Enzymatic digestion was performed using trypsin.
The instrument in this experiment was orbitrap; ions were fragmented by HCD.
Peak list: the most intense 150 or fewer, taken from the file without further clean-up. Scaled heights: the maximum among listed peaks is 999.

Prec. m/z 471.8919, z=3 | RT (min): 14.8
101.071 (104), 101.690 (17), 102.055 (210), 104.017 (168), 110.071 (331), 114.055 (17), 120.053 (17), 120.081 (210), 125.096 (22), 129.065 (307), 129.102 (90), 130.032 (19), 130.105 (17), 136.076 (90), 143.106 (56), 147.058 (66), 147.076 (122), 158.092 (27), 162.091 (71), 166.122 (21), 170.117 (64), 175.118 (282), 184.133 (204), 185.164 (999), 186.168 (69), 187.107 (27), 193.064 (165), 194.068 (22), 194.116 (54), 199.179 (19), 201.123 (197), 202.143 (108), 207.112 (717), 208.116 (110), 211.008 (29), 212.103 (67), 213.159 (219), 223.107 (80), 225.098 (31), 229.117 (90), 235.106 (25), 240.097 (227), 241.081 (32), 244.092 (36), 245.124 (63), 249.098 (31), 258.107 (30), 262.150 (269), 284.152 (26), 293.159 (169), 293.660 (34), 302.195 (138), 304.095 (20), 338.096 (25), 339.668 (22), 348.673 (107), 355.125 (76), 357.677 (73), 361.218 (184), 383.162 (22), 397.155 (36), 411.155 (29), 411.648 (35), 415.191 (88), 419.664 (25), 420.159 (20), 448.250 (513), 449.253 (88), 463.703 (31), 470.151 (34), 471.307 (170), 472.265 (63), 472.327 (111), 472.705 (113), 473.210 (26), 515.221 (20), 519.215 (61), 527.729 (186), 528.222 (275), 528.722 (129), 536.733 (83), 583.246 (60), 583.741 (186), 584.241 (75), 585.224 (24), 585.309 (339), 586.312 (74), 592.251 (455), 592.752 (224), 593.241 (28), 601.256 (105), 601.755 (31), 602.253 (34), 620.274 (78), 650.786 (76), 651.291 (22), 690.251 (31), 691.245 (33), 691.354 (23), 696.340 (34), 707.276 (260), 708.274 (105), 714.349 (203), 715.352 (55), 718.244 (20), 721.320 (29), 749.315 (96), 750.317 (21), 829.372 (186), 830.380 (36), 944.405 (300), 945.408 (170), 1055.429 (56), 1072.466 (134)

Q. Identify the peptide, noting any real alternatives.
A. IVEQDDEHSVSR
Conf.: 99%
Not ruled out: none

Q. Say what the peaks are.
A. 101.071 [imm. Q], 102.055 [imm. E], 110.071 [imm. H], 158.092 [y1-NH3], 175.118 [y1], 185.164 [a2], 186.168 [a2 isotope], 187.107 [int SV], 201.123 [int VE-CO], 213.159 [b2], 225.098 [int HS], 229.117 [int VE], 240.097 [int EQ-H2O], 244.092 [int QD], 245.124 [y2-NH3], 258.107 [int EQ], 262.150 [y2], 284.152 [y5-H2O^2], 293.159 [y5^2], 293.660 [y5^2 isotope], 348.673 [y6-H2O^2], 357.677 [y6^2], 361.218 [y3], 415.191 [y7^2], 448.250 [y4], 449.253 [y4 isotope], 463.703 [y8-H2O^2], 527.729 [y9-H2O^2], 528.222 [y9-NH3^2], 528.722 [y9-NH3^2 isotope], 536.733 [y9^2], 585.309 [y5], 586.312 [y5 isotope], 592.251 [y10-H2O^2], 592.752 [y10-H2O^2 isotope], 601.256 [y10^2], 601.755 [y10^2 isotope], 602.253 [y10^2 2nd isotope], 620.274 [b11^2], 650.786 [y11^2], 651.291 [y11^2 isotope], 696.340 [y6-H2O], 714.349 [y6], 715.352 [y6 isotope], 829.372 [y7], 830.380 [y7 isotope], 944.405 [y8], 945.408 [y8 isotope], 1055.429 [y9-NH3], 1072.466 [y9]

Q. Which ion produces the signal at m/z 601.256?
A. Identity of m/z 601.256: y10^2 - the last 10 residues (EQDDEHSVSR), charge 2+.

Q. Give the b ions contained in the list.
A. b2 and b11.

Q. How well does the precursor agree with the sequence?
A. Expected m/z 471.8917; deviation +0.5 ppm.

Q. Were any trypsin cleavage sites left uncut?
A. No missed cleavages.